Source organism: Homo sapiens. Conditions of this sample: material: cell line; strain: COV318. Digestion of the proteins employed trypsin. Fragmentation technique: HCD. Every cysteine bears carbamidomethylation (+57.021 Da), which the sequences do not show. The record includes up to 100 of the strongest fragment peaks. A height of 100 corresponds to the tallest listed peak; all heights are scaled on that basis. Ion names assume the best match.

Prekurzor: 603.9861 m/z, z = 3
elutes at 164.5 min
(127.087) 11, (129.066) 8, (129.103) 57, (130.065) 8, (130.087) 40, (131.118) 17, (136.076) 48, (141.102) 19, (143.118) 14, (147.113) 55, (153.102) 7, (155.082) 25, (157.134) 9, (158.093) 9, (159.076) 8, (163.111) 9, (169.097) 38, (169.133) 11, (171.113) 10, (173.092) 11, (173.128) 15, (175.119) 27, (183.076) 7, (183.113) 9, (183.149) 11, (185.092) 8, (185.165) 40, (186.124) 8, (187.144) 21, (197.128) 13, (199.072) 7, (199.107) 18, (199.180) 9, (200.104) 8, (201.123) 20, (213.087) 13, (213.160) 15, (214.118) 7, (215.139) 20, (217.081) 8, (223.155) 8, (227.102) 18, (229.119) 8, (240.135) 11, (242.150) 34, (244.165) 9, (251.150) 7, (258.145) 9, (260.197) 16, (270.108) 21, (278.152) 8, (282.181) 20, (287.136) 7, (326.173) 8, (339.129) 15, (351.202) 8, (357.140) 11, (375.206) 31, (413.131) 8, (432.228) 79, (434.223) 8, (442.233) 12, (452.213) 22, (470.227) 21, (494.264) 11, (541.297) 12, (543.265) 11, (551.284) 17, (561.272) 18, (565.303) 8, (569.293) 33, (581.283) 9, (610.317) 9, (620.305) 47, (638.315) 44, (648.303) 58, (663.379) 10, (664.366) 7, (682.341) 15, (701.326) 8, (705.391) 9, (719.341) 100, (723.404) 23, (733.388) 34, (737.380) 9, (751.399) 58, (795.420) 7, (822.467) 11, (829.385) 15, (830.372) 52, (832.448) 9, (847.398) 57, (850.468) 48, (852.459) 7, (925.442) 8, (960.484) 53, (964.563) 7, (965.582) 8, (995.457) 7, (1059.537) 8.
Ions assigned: y1 at 147.11, y2 at 278.15, y3 at 375.21, y4 at 432.23, y5 at 561.27, y6 at 648.30, y7 at 719.34, y8 at 847.40, y9 at 960.48, b2 at 169.10, b3 at 282.18, b5 at 494.26, b6 at 551.28, b7 at 638.32, b8 at 751.40, b9 at 850.47, y1-H2O at 129.10, y1-NH3 at 130.09, y5-H2O at 543.27, y7-H2O at 701.33, y8-H2O at 829.39, y8-NH3 at 830.37, b7-H2O at 620.31, b8-H2O at 733.39, a2 at 141.10, a7 at 610.32, a8 at 723.40, internal GP-CO at 127.09, internal GP at 155.08, internal AS at 159.08, internal SL-CO at 173.13, internal SL-H2O at 183.11, internal PD-CO at 185.09, internal LV-CO at 185.17, internal SE-H2O at 199.07, internal QA at 200.10, internal SL at 201.12, internal PD at 213.09, internal LV at 213.16, internal SE at 217.08, internal GSL-H2O at 240.14, internal IQ at 242.15, internal GSL at 258.15, internal PDG at 270.11, internal QAS at 287.14, internal LPD at 326.17, internal PDGS at 357.14, internal PDGSL at 470.23, internal PDGSLV at 569.29
Peptide candidates:
#1 PALPDGSLVIQASEGPMK, 0.99
Modifications: none
Elemental formula: C79H132N20O26S
Error: +1.2 ppm
Share of listed intensity explained: 70%
Bonds covered: 15 of 17
Source protein: Apoptosis-stimulating of p53 protein 2 (TP53BP2, Q13625)
Protein positions: 369-386
Residues whose order the peaks leave open: P1-A2, P4-D5